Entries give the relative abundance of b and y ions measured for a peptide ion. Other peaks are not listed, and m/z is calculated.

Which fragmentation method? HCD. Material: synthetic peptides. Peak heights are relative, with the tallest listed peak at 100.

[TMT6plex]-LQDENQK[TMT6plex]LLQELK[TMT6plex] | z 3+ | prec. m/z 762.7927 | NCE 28
[
343.254 = 36 = b1
376.276 = 43 = y1
471.313 = 15 = b2
489.360 = 38 = y2
586.340 = 68 = b3
618.402 = 28 = y3
657.875 = 49 = b7(2+)
665.447 = 16 = y7(2+)
714.417 = 82 = b8(2+)
729.476 = 19 = y8(2+)
746.461 = 46 = y4
770.959 = 100 = b9(2+)
786.498 = 28 = y9(2+)
829.425 = 5 = b5
834.988 = 36 = b10(2+)
851.019 = 94 = y10(2+)
859.545 = 27 = y5
899.509 = 41 = b11(2+)
908.533 = 13 = y11(2+)
956.051 = 19 = b12(2+)
972.562 = 30 = y12(2+)
]

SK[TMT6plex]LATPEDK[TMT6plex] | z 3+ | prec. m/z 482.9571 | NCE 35
[
223.152 = 2 = b2(2+)
359.203 = 70 = y4(2+)
365.737 = 4 = b5(2+)
376.276 = 69 = y1
409.727 = 5 = y5(2+)
445.297 = 86 = b2
491.303 = 69 = y2
501.787 = 2 = y7(2+)
558.381 = 65 = b3
620.345 = 70 = y3
629.418 = 43 = b4
717.398 = 100 = y4
730.466 = 25 = b5
818.446 = 11 = y5
]

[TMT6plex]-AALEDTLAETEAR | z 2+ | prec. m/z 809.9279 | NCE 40
[
175.119 = 73 = y1
246.156 = 100 = y2
301.207 = 77 = b1
372.244 = 72 = b2
375.199 = 8 = y3
476.246 = 38 = y4
485.328 = 40 = b3
605.289 = 7 = y5
614.371 = 28 = b4
676.326 = 12 = y6
729.398 = 85 = b5
789.410 = 15 = y7
830.446 = 66 = b6
890.458 = 75 = y8
943.530 = 25 = b7
1005.485 = 21 = y9
1014.567 = 15 = b8
1134.527 = 10 = y10
1143.609 = 8 = b9
1244.657 = 3 = b10
1247.611 = 9 = y11
1318.649 = 15 = y12
1444.737 = 8 = b12
]

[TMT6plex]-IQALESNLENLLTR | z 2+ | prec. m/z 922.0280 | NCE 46
[
175.119 = 77 = y1
276.167 = 17 = y2
343.254 = 88 = b1
389.251 = 13 = y3
471.313 = 100 = b2
502.335 = 12 = y4
542.350 = 81 = b3
616.378 = 26 = y5
655.434 = 43 = b4
745.420 = 5 = y6
784.477 = 32 = b5
858.504 = 5 = y7
871.509 = 15 = b6
972.547 = 2 = y8
985.552 = 25 = b7
1059.579 = 9 = y9
1098.636 = 4 = b8
1188.622 = 3 = y10
1227.678 = 2 = b9
1301.706 = 3 = y11
1341.721 = 1 = b10
1372.743 = 3 = y12
1500.802 = 2 = y13
]

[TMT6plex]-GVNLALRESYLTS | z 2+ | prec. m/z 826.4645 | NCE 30
[
207.098 = 16 = y2
287.192 = 14 = b1
320.182 = 3 = y3
386.260 = 20 = b2
477.308 = 15 = b7(2+)
500.303 = 17 = b3
541.830 = 12 = b8(2+)
585.346 = 11 = b9(2+)
613.387 = 17 = b4
666.877 = 42 = b10(2+)
684.424 = 24 = b5
723.419 = 81 = b11(2+)
773.943 = 100 = b12(2+)
797.508 = 16 = b6
855.421 = 6 = y7
968.505 = 5 = y8
1039.542 = 8 = y9
1169.684 = 2 = b9
1266.669 = 12 = y11
1332.747 = 3 = b10
1365.737 = 3 = y12
]

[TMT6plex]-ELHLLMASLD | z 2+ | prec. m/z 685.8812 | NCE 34
[
247.129 = 6 = y2
334.161 = 2 = y3
359.213 = 2 = b1
405.198 = 1 = y4
418.266 = 100 = b5(2+)
472.297 = 6 = b2
483.786 = 48 = b6(2+)
519.304 = 26 = b7(2+)
536.238 = 2 = y5
562.820 = 12 = b8(2+)
609.356 = 27 = b3
619.362 = 1 = b9(2+)
722.440 = 18 = b4
835.524 = 14 = b5
966.564 = 5 = b6
1037.602 = 3 = b7
1124.634 = 1 = b8
]

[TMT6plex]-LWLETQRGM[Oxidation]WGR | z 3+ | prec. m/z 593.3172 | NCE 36
[
175.119 = 100 = y1
232.140 = 17 = y2
343.254 = 64 = b1
418.220 = 25 = y3
453.722 = 1 = y7(2+)
504.246 = 16 = y8(2+)
529.334 = 98 = b2
565.255 = 2 = y4
578.837 = 19 = b7(2+)
607.348 = 8 = b8(2+)
622.277 = 13 = y5
642.418 = 75 = b3
680.866 = 10 = b9(2+)
718.349 = 7 = y11(2+)
771.460 = 95 = b4
802.416 = 12 = b11(2+)
872.508 = 13 = b5
1000.567 = 8 = b6
]

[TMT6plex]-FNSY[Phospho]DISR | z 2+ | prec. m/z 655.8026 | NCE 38
[
175.119 = 69 = y1
262.151 = 33 = y2
375.235 = 100 = y3
377.239 = 29 = b1
490.262 = 6 = y4
491.282 = 23 = b2
578.314 = 14 = b3
820.324 = 10 = y6
821.343 = 9 = b4
934.367 = 12 = y7
936.370 = 79 = b5
1049.454 = 10 = b6
]

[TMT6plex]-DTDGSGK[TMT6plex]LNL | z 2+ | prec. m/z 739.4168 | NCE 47
[
132.102 = 1 = y1
246.145 = 2 = y2
345.197 = 100 = b1
446.245 = 19 = b2
560.306 = 8 = b7(2+)
561.272 = 86 = b3
616.848 = 2 = b8(2+)
618.293 = 16 = b4
705.325 = 15 = b5
716.487 = 3 = y4
762.347 = 14 = b6
773.508 = 4 = y5
860.540 = 3 = y6
917.562 = 7 = y7
1119.605 = 1 = b7
1133.636 = 2 = y9
]

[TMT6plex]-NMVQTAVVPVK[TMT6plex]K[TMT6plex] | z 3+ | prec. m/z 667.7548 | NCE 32
[
344.213 = 9 = b1
367.270 = 4 = y2(2+)
376.276 = 13 = y1
465.331 = 100 = y4(2+)
475.254 = 15 = b2
514.865 = 26 = y5(2+)
564.399 = 5 = y6(2+)
574.322 = 22 = b3
599.918 = 6 = y7(2+)
650.442 = 9 = y8(2+)
702.381 = 15 = b4
714.471 = 15 = y9(2+)
733.534 = 8 = y2
764.005 = 10 = y10(2+)
803.428 = 12 = b5
813.494 = 8 = b11(2+)
829.526 = 5 = y11(2+)
832.602 = 4 = y3
874.465 = 35 = b6
929.655 = 100 = y4
973.534 = 41 = b7
1028.723 = 18 = y5
1072.602 = 28 = b8
1127.792 = 6 = y6
1198.829 = 2 = y7
1299.876 = 3 = y8
1427.935 = 2 = y9
]

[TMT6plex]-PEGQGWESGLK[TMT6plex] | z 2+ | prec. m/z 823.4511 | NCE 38
[
327.223 = 4 = b1
376.276 = 100 = y1
456.266 = 88 = b2
489.360 = 21 = y2
513.287 = 31 = b3
546.381 = 42 = y3
633.413 = 71 = y4
641.346 = 48 = b4
698.367 = 36 = b5
762.456 = 30 = y5
884.446 = 26 = b6
948.535 = 15 = y6
1005.557 = 28 = y7
1013.489 = 29 = b7
1100.521 = 11 = b8
1133.615 = 4 = y8
1157.542 = 15 = b9
1190.637 = 20 = y9
1270.627 = 8 = b10
1319.679 = 5 = y10
]

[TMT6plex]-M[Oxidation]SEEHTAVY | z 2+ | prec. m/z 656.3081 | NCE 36
[
182.081 = 6 = y1
281.150 = 8 = y2
377.206 = 3 = b1
430.195 = 100 = b5(2+)
464.238 = 3 = b2
480.718 = 81 = b6(2+)
516.237 = 28 = b7(2+)
565.771 = 5 = b8(2+)
590.293 = 1 = y5
593.280 = 22 = b3
722.323 = 92 = b4
848.378 = 1 = y7
859.382 = 10 = b5
960.429 = 1 = b6
]

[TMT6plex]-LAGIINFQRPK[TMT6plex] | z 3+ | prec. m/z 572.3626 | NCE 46
[
237.168 = 5 = y2(2+)
343.254 = 33 = b1
376.276 = 29 = y1
379.248 = 1 = y4(2+)
414.291 = 22 = b2
452.782 = 3 = y5(2+)
471.313 = 87 = b3
473.328 = 100 = y2
509.803 = 3 = y6(2+)
566.345 = 3 = y7(2+)
584.397 = 76 = b4
621.880 = 3 = b9(2+)
629.430 = 3 = y3
651.398 = 4 = y9(2+)
686.917 = 9 = y10(2+)
697.481 = 23 = b5
757.488 = 4 = y4
811.524 = 23 = b6
904.557 = 4 = y5
958.592 = 4 = b7
1018.600 = 12 = y6
1086.651 = 4 = b8
1131.684 = 13 = y7
1244.768 = 1 = y8
1301.789 = 6 = y9
1372.826 = 7 = y10
]

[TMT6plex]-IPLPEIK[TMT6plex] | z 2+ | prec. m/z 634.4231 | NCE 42
[
343.254 = 83 = b1
358.231 = 11 = y4(2+)
376.276 = 44 = y1
440.307 = 9 = b2
489.360 = 36 = y2
553.391 = 11 = b3
618.402 = 11 = y3
715.455 = 100 = y4
779.486 = 2 = b5
828.539 = 8 = y5
892.570 = 1 = b6
925.592 = 39 = y6
]